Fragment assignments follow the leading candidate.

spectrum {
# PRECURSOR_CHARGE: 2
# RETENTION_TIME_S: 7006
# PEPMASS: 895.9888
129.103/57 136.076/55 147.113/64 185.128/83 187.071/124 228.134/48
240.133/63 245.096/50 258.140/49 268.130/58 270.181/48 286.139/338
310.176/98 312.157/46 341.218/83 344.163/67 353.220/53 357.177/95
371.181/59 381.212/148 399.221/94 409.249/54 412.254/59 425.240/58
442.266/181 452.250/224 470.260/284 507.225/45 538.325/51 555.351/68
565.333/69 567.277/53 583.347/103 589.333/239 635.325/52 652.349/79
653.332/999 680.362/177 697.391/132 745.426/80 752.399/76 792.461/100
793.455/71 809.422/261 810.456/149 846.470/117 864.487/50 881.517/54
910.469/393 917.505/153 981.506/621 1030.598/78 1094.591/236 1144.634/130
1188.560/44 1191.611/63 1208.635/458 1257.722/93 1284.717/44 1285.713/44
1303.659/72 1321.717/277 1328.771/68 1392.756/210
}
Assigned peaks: 147.113 [y1], 310.176 [y2], 653.332 [y5], 752.399 [y6], 809.422 [y7], 910.469 [y8], 981.506 [y9], 1094.591 [y10], 1208.635 [y11], 1321.717 [y12], 1392.756 [y13], 187.071 [b2], 286.139 [b3], 399.221 [b4], 470.260 [b5], 583.347 [b6], 697.391 [b7], 129.103 [y1-H2O], 589.333 [y5-CH4SO], 745.426 [y7-CH4SO], 846.470 [y8-CH4SO], 917.505 [y9-CH4SO], 1030.598 [y10-CH4SO], 1144.634 [y11-CH4SO], 1191.611 [y11-NH3], 1257.722 [y12-CH4SO], 268.130 [b3-H2O], 381.212 [b4-H2O], 452.250 [b5-H2O], 565.333 [b6-H2O], 680.362 [b7-NH3], 792.461 [b8-H2O], 864.487 [b9-NH3], 442.266 [a5], 555.351 [a6], 185.128 [internal LA], 228.134 [internal LN], 245.096 [internal PM[+15.9949]], 270.181 [internal GVL], 341.218 [internal LNL], 344.163 [internal VPM[+15.9949]], 412.254 [internal LALN], 507.225 [internal PM[+15.9949]VY], 136.076 [imm Y]
Likeliest peptide: EGVLALNLATGVPM[+15.9949]VYK - confident, 99%
Formula: C81H135N19O24S; Monoisotopic mass: 1789.9648 Da; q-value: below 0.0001; Neutral mass: 1789.963 Da

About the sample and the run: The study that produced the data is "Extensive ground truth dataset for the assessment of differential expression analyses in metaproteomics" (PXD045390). The protease here was trypsin. Data were collected with HCD fragmentation on Orbitrap Exploris 480.